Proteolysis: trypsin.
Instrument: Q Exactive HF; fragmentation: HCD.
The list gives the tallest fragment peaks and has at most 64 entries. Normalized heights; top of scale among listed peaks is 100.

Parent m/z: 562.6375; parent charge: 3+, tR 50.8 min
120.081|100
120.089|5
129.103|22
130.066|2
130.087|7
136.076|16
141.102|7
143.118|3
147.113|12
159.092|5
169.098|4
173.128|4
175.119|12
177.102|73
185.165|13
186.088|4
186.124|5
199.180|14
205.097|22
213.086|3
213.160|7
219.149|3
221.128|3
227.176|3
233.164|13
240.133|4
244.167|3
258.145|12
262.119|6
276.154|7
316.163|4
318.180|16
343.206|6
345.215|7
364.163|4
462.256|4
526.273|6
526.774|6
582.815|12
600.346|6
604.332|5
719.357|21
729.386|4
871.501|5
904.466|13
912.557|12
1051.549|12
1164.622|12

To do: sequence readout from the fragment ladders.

Precursor m/z 562.6375, charge 3+, neutral mass 1684.891 Da.

y-ion ladder, read starting at the C-terminus, from H2O plus a proton (19.018):
y1 147.113: +128.095 = K
y2 276.154: +129.041 = E
y4 462.256: +186.102 = a gap, perhaps S + V
y6 604.332: +142.076 = a gap consistent with A + A
y7 719.357: +115.025 = D
y8 904.466: +185.109 = K(+57.02)
y9 1051.549: +147.083 = F
y10 1164.622: +113.073 = L/I
Subtract the last y ion from the whole peptide (MH+): 521.28 = residues not identified by this step

The b-ion series, read from the N-terminus, with a start of 1.007 (one proton):
b2 205.097: +204.090 = a gap, perhaps F + G
b3 262.119: +57.022 = G

The complement of y 1164.622 lies 260.16 from b 262.119: a gap, perhaps F + L/I

The steps fix [gap 204.090]G[gap 260.16]LFK[Carbamidomethyl]D[gap 142.076][gap 186.102]EK, where a mass stands for residues that they leave open. Each L may be isoleucine.

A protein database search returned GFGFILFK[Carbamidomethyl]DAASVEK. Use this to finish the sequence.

GF accounts for the 204.090 gap (calc. 204.090).
FI accounts for the 260.16 gap (calc. 260.152).
AA accounts for the 142.076 gap (calc. 142.074).
SV accounts for the 186.102 gap (calc. 186.100).
Peptide mass: 1684.882 Da (calculated).

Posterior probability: 0.90
Assignments: 147.113 = y1 +K | 276.154 = y2 +E | 462.256 = y4 +SV | 604.332 = y6 +AA | 719.357 = y7 +D | 904.466 = y8 +K[Carbamidomethyl] | 1051.549 = y9 +F | 526.273 = y9^2 | 1164.622 = y10 +L | 582.815 = y10^2 | 205.097 = b2 +GF | 262.119 = b3 +G | 129.103 = y1-H2O | 130.087 = y1-NH3 | 258.145 = y2-H2O | 130.066 = y2-NH3^2 | 177.102 = a2 | 199.180 = IL-CO internal | 227.176 = IL internal | 318.180 = GFI internal | 120.081 = imm(F) | 526.774 = y9^2 isotope